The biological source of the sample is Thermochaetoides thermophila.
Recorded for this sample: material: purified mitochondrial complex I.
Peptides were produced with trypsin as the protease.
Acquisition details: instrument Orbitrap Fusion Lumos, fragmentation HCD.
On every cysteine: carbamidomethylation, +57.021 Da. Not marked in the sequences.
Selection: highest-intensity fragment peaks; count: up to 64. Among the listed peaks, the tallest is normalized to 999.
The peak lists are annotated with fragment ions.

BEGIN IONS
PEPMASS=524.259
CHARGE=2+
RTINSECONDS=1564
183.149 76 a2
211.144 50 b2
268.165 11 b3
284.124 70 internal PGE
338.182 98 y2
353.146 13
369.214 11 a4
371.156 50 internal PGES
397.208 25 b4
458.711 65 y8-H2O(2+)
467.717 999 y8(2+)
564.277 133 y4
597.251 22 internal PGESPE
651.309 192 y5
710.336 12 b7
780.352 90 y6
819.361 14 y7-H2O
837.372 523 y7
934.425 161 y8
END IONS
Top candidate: LPGESPEYR
ID confidence: 0.99
Mods: none
Monoisotopic mass: 1046.5033 Da
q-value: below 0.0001
Source protein: AMP-dependent synthetase/ligase domain-containing protein (CTHT_0028540, G0S7R4)
Location: 65-73
Species: Chaetomium thermophilum